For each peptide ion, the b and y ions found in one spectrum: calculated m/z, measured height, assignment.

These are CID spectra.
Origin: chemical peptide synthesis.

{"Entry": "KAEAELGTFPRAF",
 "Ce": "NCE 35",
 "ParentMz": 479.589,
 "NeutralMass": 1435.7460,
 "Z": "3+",
 "peaks": [[490.277, 100, "y4+"], [474.245, 82, "b9++"], [529.262, 14, "b5+"], [637.346, 10, "y5+"], [245.642, 8, "y4++"], [400.219, 8, "b4+"], [642.346, 8, "b6+"], [319.176, 7, "y5++"], [800.415, 6, "b8+"], [636.341, 5, "b12++"], [699.367, 4, "b7+"], [369.700, 3, "y6++"], [393.224, 3, "y3+"], [398.211, 3, "y7++"], [166.086, 2, "y1+"], [350.187, 2, "b7++"], [947.483, 2, "b9+"], [321.676, 1, "b6++"], [738.393, 1, "y6+"]]}

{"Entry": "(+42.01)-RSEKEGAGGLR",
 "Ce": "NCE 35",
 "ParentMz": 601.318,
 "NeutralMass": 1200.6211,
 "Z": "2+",
 "peaks": [[530.305, 100, "y6+"], [787.442, 61, "y8+"], [1003.517, 45, "y10+"], [415.194, 40, "b3+"], [672.331, 34, "b5+"], [659.347, 32, "y7+"], [1027.517, 28, "b10+"], [543.289, 24, "b4+"], [199.119, 14, "b1+"], [916.485, 14, "y9+"], [175.119, 10, "y1+"], [402.246, 10, "y4+"], [514.262, 9, "b10++"], [473.283, 8, "y5+"], [800.390, 8, "b7+"], [502.262, 7, "y10++"], [286.151, 6, "b2+"], [345.224, 5, "y3+"], [394.225, 5, "y8++"], [729.353, 5, "b6+"], [857.411, 5, "b8+"], [914.433, 5, "b9+"], [457.720, 4, "b9++"], [288.203, 2, "y2+"], [400.698, 2, "b7++"], [330.177, 1, "y7++"], [458.746, 1, "y9++"]]}

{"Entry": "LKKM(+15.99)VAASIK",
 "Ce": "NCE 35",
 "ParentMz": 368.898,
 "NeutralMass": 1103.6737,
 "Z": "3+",
 "peaks": [[496.302, 100, "y9++"], [418.266, 44, "y4+"], [489.303, 42, "y5+"], [432.255, 40, "y8++"], [479.791, 27, "b9++"], [294.689, 25, "y6++"], [344.215, 25, "b6++"], [147.113, 15, "y1+"], [423.249, 15, "b8++"], [185.644, 13, "b3++"], [588.372, 10, "y6+"], [242.186, 8, "b2+"], [308.696, 8, "b5++"], [379.733, 6, "b7++"], [517.317, 6, "b4+"], [259.162, 4, "b4++"], [260.197, 4, "y2+"], [735.407, 4, "y7+"], [845.491, 4, "b8+"], [758.459, 2, "b7+"]]}

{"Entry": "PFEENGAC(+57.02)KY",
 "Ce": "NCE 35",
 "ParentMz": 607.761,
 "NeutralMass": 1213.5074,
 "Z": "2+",
 "peaks": [[970.393, 100, "y8+"], [598.265, 49, "y5+"], [841.351, 41, "y7+"], [712.308, 40, "y6+"], [905.346, 38, "b8+"], [245.128, 35, "b2+"], [503.214, 34, "b4+"], [374.171, 30, "b3+"], [1117.462, 30, "y9+"], [310.176, 26, "y2+"], [470.207, 26, "y3+"], [1033.441, 20, "b9+"], [745.315, 13, "b7+"], [541.244, 9, "y4+"], [617.257, 9, "b5+"], [559.235, 8, "y9++"], [182.081, 4, "y1+"], [674.278, 4, "b6+"], [356.658, 3, "y6++"], [485.700, 3, "y8++"], [517.224, 3, "b9++"]]}

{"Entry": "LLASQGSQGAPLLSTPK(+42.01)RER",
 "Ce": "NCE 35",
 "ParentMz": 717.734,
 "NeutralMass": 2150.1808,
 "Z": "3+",
 "peaks": [[819.950, 100, "y15++"], [963.014, 94, "y18++"], [927.495, 54, "y17++"], [883.979, 33, "y16++"], [791.439, 21, "y14++"], [683.894, 13, "y12++"], [747.923, 11, "y13++"], [619.864, 10, "y10++"], [513.303, 7, "b5+"], [227.175, 5, "b2+"], [298.213, 4, "b3+"], [655.383, 4, "y11++"], [385.245, 3, "b4+"], [630.368, 3, "y4+"], [458.254, 2, "y7++"], [514.796, 2, "y8++"], [570.325, 2, "b6+"], [657.357, 2, "b7+"], [785.415, 2, "b8+"], [1019.556, 2, "y19++"], [913.474, 1, "b10+"]]}

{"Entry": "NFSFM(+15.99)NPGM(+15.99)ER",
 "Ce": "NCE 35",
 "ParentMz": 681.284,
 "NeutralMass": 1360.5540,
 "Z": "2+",
 "peaks": [[605.271, 100, "y5+"], [1100.450, 77, "y9+"], [719.314, 69, "y6+"], [550.729, 52, "y9++"], [866.349, 50, "y7+"], [1013.418, 41, "y8+"], [624.263, 30, "y10++"], [757.297, 28, "b6+"], [643.254, 24, "b5+"], [262.119, 23, "b2+"], [304.162, 11, "y2+"], [508.218, 10, "y4+"], [433.678, 8, "y7++"], [451.197, 8, "y3+"], [507.213, 8, "y8++"], [349.151, 7, "b3+"], [1058.407, 5, "b9+"], [1187.450, 5, "b10+"], [496.219, 4, "b4+"], [854.350, 3, "b7+"], [911.372, 2, "b8+"]]}

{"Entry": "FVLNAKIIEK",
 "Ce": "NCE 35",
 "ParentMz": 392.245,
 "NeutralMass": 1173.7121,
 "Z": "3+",
 "peaks": [[464.795, 100, "y8++"], [514.329, 12, "y9++"], [514.811, 9, "b9++"], [247.144, 7, "b2+"], [408.253, 2, "y7++"]]}

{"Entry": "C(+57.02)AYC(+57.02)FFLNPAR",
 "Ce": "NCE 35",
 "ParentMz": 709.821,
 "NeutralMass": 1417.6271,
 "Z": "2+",
 "peaks": [[457.252, 100, "y4+"], [343.209, 75, "y3+"], [962.390, 60, "b7+"], [864.473, 57, "y7+"], [1024.503, 57, "y8+"], [570.336, 55, "y5+"], [717.404, 54, "y6+"], [702.237, 50, "b5+"], [395.138, 39, "b3+"], [1076.433, 39, "b8+"], [1187.567, 38, "y9+"], [849.306, 26, "b6+"], [594.287, 21, "y9++"], [555.169, 19, "b4+"], [232.075, 8, "b2+"], [1244.523, 8, "b10+"], [432.740, 7, "y7++"], [512.755, 3, "y8++"], [629.805, 3, "y10++"], [246.156, 2, "y2+"], [1173.486, 2, "b9+"]]}

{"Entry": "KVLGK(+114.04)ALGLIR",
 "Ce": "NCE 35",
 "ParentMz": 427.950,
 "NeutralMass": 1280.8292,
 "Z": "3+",
 "peaks": [[458.309, 100, "y4+"], [412.771, 71, "b7++"], [341.255, 21, "b3+"], [571.393, 21, "y5+"], [356.229, 11, "b6++"], [401.287, 11, "y3+"], [527.840, 10, "y9++"], [286.200, 9, "y5++"], [577.374, 9, "y10++"], [640.414, 9, "b5+"], [642.430, 9, "y6+"], [288.203, 8, "y2+"], [471.298, 8, "y8++"], [228.171, 6, "b2+"], [320.711, 6, "b5++"], [497.824, 6, "b9++"], [711.451, 6, "b6+"], [441.282, 5, "b8++"], [398.276, 3, "b4+"], [554.366, 3, "b10++"], [175.119, 2, "y1+"], [229.658, 2, "y4++"], [321.719, 2, "y6++"], [442.787, 2, "y7++"]]}

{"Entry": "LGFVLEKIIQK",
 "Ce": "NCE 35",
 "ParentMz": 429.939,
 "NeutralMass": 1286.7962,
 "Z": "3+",
 "peaks": [[587.863, 100, "y10++"], [559.353, 88, "y9++"], [485.818, 14, "y8++"], [171.113, 10, "b2+"], [436.284, 8, "y7++"], [417.250, 7, "b4+"], [388.255, 5, "y3+"], [501.340, 5, "y4+"], [315.221, 3, "y5++"], [318.181, 3, "b3+"], [629.434, 3, "y5+"], [275.171, 2, "y2+"], [379.742, 2, "y6++"], [530.334, 2, "b5+"], [758.477, 2, "y6+"], [787.471, 2, "b7+"], [871.561, 2, "y7+"], [900.555, 2, "b8+"], [147.113, 1, "y1+"], [659.376, 1, "b6+"]]}

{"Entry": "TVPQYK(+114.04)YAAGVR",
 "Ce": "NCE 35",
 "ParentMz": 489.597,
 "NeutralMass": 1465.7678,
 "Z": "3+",
 "peaks": [[633.833, 100, "y10++"], [201.123, 13, "b2+"], [402.246, 4, "y4+"], [331.209, 3, "y3+"], [473.283, 2, "y5+"], [533.272, 2, "b8++"], [568.790, 2, "b9++"], [636.346, 2, "y6+"], [201.627, 1, "y4++"], [416.222, 1, "b6++"], [589.298, 1, "b5+"]]}

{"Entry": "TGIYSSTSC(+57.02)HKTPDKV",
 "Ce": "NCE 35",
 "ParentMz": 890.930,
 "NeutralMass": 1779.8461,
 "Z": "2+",
 "peaks": [[832.391, 100, "b15++"], [755.354, 84, "y13++"], [768.343, 65, "b14++"], [1222.552, 61, "b11+"], [1323.600, 50, "b12+"], [458.261, 38, "y4+"], [1535.679, 26, "b14+"], [1346.637, 25, "y12+"], [673.822, 21, "y12++"], [687.404, 20, "y6+"], [559.309, 19, "y5+"], [1259.605, 17, "y11+"], [1071.525, 15, "y9+"], [1094.457, 14, "b10+"], [1172.573, 13, "y10+"], [824.462, 10, "y7+"], [811.896, 9, "y14++"], [984.493, 9, "y8+"], [272.160, 5, "b3+"], [611.780, 5, "b11++"], [1509.700, 5, "y13+"], [435.224, 4, "b4+"], [522.256, 4, "b5+"], [710.336, 4, "b7+"], [797.368, 4, "b8+"], [840.406, 4, "y15++"], [957.398, 3, "b9+"], [492.750, 2, "y8++"], [361.208, 1, "y3+"], [609.288, 1, "b6+"], [662.304, 1, "b12++"], [1420.653, 1, "b13+"]]}

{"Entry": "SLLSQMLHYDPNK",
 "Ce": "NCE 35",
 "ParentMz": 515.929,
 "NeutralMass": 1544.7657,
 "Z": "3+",
 "peaks": [[673.332, 100, "y11++"], [616.790, 16, "y10++"], [201.123, 6, "b2+"], [261.156, 3, "y2+"], [358.208, 3, "y3+"], [314.207, 2, "b3+"], [573.274, 2, "y9++"], [594.790, 2, "b10++"], [443.725, 1, "y7++"]]}

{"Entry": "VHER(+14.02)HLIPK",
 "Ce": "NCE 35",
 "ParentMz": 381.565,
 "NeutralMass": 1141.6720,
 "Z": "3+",
 "peaks": [[450.264, 100, "b7++"], [453.780, 76, "y7++"], [393.722, 47, "b6++"], [522.309, 38, "y8++"], [244.166, 34, "y2+"], [237.135, 26, "b2+"], [498.791, 19, "b8++"], [366.177, 16, "b3+"], [337.180, 15, "b5++"], [389.258, 10, "y6++"], [357.250, 9, "y3+"], [147.113, 7, "y1+"], [304.200, 7, "y5++"], [470.334, 6, "y4+"], [673.353, 3, "b5+"], [899.521, 3, "b7+"], [268.651, 2, "b4++"], [536.294, 2, "b4+"], [786.437, 2, "b6+"], [607.393, 1, "y5+"]]}